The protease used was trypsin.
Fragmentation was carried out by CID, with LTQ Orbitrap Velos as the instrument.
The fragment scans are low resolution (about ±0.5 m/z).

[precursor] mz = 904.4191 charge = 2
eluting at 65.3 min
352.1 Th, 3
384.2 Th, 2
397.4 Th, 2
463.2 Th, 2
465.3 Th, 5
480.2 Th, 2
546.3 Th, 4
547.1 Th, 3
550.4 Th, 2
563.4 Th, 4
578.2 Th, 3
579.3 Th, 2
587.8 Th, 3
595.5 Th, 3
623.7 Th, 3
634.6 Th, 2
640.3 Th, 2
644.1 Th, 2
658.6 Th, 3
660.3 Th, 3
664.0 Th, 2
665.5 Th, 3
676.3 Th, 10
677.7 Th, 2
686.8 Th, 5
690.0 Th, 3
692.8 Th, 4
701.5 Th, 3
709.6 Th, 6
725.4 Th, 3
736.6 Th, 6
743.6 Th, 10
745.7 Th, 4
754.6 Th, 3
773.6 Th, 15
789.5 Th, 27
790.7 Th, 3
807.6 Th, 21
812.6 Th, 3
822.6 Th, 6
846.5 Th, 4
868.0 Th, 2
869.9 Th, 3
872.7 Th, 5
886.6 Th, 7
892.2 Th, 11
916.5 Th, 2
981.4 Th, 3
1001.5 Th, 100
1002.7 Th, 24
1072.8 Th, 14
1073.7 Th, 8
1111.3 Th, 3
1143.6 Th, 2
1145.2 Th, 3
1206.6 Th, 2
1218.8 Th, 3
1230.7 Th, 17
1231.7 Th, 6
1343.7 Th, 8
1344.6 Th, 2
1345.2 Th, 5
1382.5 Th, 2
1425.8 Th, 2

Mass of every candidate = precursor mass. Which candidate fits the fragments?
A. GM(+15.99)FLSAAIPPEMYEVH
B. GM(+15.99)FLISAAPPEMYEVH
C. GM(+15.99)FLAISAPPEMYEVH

Pick B, GM(+15.99)FLISAAPPEMYEVH.

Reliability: confident
Fragment annotation:
352.1 → b3
384.2 → y3
465.3 → b4
550.4 → a5
665.5 → b6
736.6 → b7
789.5 → b8-18 or y6-18
807.6 → y6 or b8
1001.5 → y8
1072.8 → y9
1073.7 → y9 isotope
1143.6 → y10
1230.7 → y11
1231.7 → y11 isotope
1343.7 → y12
1344.6 → y12 isotope